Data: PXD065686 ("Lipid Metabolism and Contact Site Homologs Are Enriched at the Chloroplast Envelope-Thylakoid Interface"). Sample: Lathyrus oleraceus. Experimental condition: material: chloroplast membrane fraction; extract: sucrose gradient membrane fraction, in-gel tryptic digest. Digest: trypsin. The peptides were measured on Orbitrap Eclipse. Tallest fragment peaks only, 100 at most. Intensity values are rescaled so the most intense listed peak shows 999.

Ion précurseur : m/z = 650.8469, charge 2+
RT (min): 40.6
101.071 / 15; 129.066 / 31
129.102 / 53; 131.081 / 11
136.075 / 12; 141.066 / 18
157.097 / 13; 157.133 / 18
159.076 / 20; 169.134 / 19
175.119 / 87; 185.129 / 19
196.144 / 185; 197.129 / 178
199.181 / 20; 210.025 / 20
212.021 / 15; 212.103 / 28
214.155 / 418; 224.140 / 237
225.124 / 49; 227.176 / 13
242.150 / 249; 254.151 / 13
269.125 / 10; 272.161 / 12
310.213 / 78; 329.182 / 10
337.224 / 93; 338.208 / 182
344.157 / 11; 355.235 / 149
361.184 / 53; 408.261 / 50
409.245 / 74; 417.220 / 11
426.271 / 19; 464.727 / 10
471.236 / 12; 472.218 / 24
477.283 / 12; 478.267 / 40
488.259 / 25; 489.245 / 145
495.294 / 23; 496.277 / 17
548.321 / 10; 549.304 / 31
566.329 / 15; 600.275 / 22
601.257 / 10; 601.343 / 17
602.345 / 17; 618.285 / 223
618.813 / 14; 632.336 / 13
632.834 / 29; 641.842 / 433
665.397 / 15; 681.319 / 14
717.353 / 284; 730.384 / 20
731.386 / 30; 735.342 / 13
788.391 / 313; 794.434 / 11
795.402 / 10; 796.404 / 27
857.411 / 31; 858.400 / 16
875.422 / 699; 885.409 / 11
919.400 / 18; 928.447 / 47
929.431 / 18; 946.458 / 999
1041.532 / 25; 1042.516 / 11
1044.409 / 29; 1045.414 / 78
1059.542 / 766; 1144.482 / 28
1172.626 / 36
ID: QLIASAVEQGER
Assignment confidence: 0.99
Calculated monoisotopic mass: 1299.6783 Da
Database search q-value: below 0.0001
Protein match: DNA-binding protein SMUBP-2 (KIW84_063217, A0A9D4WAK4)
Protein's organism: Pisum sativum
Neutral mass: 1299.679 Da
Peak annotations:
ion	m/z
a1	101.071
int AS-CO	131.081
int AS-H2O	141.066
int IA-CO	157.133
int AS	159.076
y1	175.119
int IA	185.129
int LI-CO	199.181
a2	214.155
b2-H2O	224.140
b2-NH3	225.124
int LI	227.176
b2	242.150
int IAS-H2O	254.151
int IAS	272.161
int ASAV	329.182
b3-H2O	337.224
b3-NH3	338.208
y3-NH3	344.157
b3	355.235
y3	361.184
b4-H2O	408.261
b4-NH3	409.245
b4	426.271
y9-H2O++	464.727
y4-H2O	471.236
y4-NH3	472.218
y4	489.245
b5-H2O	495.294
b5-NH3	496.277
b6-H2O	566.329
y5-H2O	600.275
y5-NH3	601.257
y5	618.285
prec-H2O++	641.842
b7-H2O	665.397
y6	717.353
y7	788.391
b8-H2O	794.434
y8-H2O	857.411
y8-NH3	858.400
y8	875.422
y9-H2O	928.447
y9-NH3	929.431
y9	946.458
y10-H2O	1041.532
y10-NH3	1042.516
y10	1059.542
y11	1172.626